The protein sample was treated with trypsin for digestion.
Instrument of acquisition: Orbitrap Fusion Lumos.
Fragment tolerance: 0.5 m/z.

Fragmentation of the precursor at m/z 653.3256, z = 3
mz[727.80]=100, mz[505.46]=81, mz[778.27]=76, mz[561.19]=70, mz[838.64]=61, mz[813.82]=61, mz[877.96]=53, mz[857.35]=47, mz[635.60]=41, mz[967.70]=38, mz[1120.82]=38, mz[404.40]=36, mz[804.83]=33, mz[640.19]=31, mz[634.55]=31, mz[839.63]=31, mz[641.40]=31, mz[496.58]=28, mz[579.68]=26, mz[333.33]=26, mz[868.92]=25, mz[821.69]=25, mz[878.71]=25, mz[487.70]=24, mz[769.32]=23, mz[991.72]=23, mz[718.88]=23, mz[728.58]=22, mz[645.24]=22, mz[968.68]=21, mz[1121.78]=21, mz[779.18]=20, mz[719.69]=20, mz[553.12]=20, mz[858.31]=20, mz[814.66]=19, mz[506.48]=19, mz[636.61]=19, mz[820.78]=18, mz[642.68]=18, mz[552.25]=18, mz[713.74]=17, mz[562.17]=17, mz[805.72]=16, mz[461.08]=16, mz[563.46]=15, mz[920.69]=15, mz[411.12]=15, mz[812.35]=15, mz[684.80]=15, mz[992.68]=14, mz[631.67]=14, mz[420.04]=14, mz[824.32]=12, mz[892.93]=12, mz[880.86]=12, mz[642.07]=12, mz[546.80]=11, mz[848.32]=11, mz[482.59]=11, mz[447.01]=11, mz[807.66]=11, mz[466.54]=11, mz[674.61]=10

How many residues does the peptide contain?
The peptide is 19 residues long.

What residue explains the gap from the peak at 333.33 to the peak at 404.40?
The gap equals 71.07 and corresponds to alanine (A), which has a residue mass of 71.04.

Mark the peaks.
333.33 = y3, 404.40 = y4, 505.46 = y5, 838.64 = y7, 420.04 = y7^2+, 967.70 = y8, 807.66 = b9, 920.69 = b10, 461.08 = b10^2+, 991.72 = b11, 496.58 = b11^2+, 1120.82 = b12, 561.19 = b12^2+, 727.80 = b14^2+, 778.27 = b15^2+, 813.82 = b16^2+, 857.35 = b17^2+, 634.55 = y18^3+ or y6-H2O, 506.48 = y5 iso1, 839.63 = y7 iso1, 968.68 = y8 iso1, 992.68 = b11 iso1, 1121.78 = b12 iso1

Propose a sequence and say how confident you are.
GADAHALGNLAEWFTASAR (prob. 99%)

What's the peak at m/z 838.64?
The annotation at m/z 838.64 is y7, which stands for the last 7 residues (WFTASAR), charge 1+.

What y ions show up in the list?
y3, y4, y5, y7 and y8.

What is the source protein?
Glycosyltransferase (SELMODRAFT_160724, D8T3R1), residues 87 to 105; it is shared, with other genes numbering 1.

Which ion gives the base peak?
That peak, m/z 727.80, is b14^2+: the first 14 residues (GADAHALGNLAEWF), charge 2+.